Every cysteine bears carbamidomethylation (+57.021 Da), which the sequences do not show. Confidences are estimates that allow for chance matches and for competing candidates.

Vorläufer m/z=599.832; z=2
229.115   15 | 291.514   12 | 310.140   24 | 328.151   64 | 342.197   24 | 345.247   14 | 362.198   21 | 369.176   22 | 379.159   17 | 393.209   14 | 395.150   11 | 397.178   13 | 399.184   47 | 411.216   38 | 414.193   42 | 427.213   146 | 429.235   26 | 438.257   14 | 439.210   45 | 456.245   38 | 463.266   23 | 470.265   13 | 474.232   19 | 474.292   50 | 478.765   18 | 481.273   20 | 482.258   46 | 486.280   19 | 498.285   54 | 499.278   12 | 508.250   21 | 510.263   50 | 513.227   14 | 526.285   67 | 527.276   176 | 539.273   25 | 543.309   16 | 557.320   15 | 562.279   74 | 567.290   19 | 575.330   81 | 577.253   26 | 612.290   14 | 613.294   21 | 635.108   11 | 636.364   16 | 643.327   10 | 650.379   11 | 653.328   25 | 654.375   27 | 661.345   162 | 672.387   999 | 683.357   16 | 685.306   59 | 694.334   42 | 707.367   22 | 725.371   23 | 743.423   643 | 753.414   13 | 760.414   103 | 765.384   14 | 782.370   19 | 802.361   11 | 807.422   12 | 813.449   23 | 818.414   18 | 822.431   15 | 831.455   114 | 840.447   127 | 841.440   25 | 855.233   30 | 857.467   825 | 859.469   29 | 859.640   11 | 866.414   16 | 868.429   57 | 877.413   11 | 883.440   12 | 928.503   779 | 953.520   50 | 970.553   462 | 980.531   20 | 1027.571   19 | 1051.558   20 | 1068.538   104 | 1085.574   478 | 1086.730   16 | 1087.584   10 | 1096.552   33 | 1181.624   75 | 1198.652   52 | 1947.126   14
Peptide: IDLNAPTEVVK (confidence 0.99)
Modifications: none; Explained intensity: 64%; Cleavages seen: 8 of 10; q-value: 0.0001; Protein match: Small ribosomal subunit protein uS10 domain-containing protein (PDIGIT_LOCUS12063, A0A9W4UQG5); Location: 88-98; Specificity: one end was not made by the enzyme
What each peak is:
- 672.39: y6
- 857.47: y8
- 743.42: y7
- 1085.57: y10
- 970.55: y9
- 527.28: b5
- 427.21: int(PTEV)
- 840.45: y8-17
- 1068.54: y10-17
- 575.33: y5
- 526.29: int(PTEVV)
- 1198.65: precursor
- 474.29: y4
- 953.52: y9-17
- 510.26: b5-17
- 399.18: int(APTE)
- 439.21: b4-17
- 414.19: int(DLNA)
- 456.25: b4
- 654.38: y6-18
- 429.24: y8^2
- 342.20: b3
- 725.37: b7
- 707.37: b7-18
- 557.32: y5-18
- 229.12: b2
- 345.25: y3

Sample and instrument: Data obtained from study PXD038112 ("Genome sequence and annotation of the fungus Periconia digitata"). Species sampled: Periconia digitata. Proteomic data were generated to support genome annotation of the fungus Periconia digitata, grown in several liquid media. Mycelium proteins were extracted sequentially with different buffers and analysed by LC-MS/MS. Recorded for this sample: strain: Y3 (CNCM I-4278); material: mycelium. Protein digestion was performed with trypsin. Acquisition instrument: timsTOF Pro.